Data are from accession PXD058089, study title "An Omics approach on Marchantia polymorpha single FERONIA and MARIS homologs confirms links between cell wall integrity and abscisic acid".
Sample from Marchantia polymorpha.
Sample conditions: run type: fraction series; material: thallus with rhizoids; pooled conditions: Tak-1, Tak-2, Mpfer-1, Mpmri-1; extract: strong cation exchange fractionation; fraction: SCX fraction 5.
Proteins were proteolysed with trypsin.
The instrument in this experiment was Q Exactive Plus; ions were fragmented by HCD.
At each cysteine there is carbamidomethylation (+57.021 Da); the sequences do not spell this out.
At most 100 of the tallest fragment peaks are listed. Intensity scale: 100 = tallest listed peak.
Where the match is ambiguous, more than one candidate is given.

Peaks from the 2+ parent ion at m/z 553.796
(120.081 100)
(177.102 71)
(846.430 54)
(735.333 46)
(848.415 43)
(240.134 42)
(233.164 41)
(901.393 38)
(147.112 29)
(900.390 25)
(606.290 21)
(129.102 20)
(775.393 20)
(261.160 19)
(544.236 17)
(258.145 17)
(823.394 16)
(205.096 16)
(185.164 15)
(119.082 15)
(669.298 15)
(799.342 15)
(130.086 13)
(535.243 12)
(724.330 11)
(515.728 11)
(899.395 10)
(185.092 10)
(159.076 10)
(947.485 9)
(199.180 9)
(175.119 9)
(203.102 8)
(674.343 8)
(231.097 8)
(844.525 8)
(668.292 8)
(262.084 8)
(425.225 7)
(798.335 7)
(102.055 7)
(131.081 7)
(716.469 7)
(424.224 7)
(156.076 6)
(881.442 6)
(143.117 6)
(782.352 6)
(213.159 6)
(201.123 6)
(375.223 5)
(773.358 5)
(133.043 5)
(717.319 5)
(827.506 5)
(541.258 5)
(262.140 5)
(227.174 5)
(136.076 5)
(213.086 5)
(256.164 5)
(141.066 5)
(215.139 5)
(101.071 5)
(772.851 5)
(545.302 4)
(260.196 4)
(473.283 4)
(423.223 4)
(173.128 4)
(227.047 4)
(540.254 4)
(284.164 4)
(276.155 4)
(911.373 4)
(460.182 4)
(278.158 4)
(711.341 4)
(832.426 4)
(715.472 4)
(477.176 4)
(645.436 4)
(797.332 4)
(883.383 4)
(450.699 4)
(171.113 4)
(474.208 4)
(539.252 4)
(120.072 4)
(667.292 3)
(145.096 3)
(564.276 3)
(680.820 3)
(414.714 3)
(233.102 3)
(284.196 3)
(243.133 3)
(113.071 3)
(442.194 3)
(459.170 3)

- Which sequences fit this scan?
  FLATEEQIR
Assignment confidence: probable

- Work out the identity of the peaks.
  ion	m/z
imm(F)	120.081
y7	846.430
a2	233.164
y6	775.393
b2	261.160
y1	175.119
y5	674.343
imm(E)	102.055
imm(Q)	101.071
y4	545.302
y7-H2O++	414.714